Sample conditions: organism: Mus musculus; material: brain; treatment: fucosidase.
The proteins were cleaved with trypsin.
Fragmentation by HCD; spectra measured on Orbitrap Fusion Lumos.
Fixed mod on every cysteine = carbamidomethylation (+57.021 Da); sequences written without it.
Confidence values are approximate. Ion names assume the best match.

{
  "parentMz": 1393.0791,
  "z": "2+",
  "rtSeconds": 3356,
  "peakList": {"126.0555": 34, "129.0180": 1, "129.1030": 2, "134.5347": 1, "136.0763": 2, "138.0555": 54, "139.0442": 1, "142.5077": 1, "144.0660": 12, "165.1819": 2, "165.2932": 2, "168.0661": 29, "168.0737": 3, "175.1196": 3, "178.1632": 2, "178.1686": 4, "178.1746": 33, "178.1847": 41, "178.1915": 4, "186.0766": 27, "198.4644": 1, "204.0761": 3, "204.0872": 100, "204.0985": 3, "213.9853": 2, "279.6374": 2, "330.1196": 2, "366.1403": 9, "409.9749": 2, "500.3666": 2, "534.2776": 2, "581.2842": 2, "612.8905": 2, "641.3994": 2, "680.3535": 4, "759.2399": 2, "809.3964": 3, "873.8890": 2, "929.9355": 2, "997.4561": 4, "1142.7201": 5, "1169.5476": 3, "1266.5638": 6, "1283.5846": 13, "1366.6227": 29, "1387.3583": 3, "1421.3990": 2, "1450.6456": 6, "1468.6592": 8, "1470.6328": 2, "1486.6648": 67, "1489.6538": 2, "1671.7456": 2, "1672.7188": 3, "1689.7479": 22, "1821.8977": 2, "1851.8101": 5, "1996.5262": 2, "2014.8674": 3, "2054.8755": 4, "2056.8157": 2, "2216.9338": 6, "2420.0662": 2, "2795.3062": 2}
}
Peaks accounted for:
136.0763 imm Y
138.0555 HexNAc fragment oxonium
144.0660 HexNAc fragment oxonium
168.0661 HexNAc-2H2O oxonium
175.1196 y1
186.0766 HexNAc-H2O oxonium
204.0872 HexNAc oxonium
366.1403 HexHexNAc oxonium
581.2842 y4
680.3535 y5
809.3964 y6
997.4561 y8
1169.5476 y10
1283.5846 Y0
1486.6648 Y1
1689.7479 Y2
1851.8101 Y3
Ranking:
#1 N(+1501.56)ATGMEVGWYR, probability 0.90
Mods: an N-glycan of composition HexNAc5Hex3 on N1 | Molecular formula: C114H177N21O57S | Precursor error: +4.3 ppm | Intensity explained: 58% | Bonds covered: 6 of 10 | Precursor neutral mass: 2784.144 Da | Residues the ladder does not order: A2-T3, G4-M5, G8-Y10